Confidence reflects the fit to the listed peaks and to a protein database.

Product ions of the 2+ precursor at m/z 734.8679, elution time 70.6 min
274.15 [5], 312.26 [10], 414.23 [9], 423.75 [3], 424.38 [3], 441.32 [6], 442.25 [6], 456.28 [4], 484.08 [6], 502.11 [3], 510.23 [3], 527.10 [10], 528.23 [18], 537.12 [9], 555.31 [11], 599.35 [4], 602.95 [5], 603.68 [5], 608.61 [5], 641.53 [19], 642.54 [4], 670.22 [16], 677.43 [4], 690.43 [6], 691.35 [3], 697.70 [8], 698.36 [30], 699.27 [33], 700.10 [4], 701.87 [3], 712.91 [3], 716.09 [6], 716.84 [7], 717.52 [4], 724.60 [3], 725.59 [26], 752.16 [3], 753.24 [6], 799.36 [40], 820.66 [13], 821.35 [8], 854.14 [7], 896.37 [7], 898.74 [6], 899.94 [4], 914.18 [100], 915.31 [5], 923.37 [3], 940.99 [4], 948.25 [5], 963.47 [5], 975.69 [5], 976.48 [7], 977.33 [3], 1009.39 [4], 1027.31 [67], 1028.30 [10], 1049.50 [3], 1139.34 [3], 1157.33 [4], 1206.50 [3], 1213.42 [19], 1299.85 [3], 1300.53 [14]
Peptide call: APSWIDTGLSEMR(+6.02)
How sure: 99%
Other possibilities: none found
Modifications: a heavy SILAC label on R13 | Elemental formula: C57[13C]6H99N17O21S | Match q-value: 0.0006 | Source protein: Alpha-crystallin B chain (Cryab, P23927) | Location: 57-69 | Species: Mus musculus | Observed mass: 1467.721 Da
Assignments: 312.26 is y2, 414.23 is a4, 441.32 is y3, 510.23 is y4-H2O, 527.10 is a5, 528.23 is y4, 537.12 is b5-H2O, 555.31 is b5, 670.22 is b6, 698.36 is y6, 699.27 is y12++, 725.59 is precursor-H2O++, 753.24 is b7-H2O, 799.36 is y7, 896.37 is y8-H2O, 914.18 is y8, 915.31 is y8 isotope, 923.37 is b9-H2O, 1009.39 is y9-H2O, 1027.31 is y9, 1139.34 is b11-H2O, 1157.33 is b11, 1213.42 is y10, 1300.53 is y11

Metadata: Material from Mus musculus was analysed. Recorded for this sample: strain: TtT/GF; material: cultured cells; silac mix: vehicle (light) and SB431542 TGFβ receptor I inhibitor (heavy); fraction: fraction 3. Proteolytic enzyme: trypsin. For these measurements the instrument was LTQ Orbitrap. Fragments were measured at unit resolution, so match them within 0.5 m/z.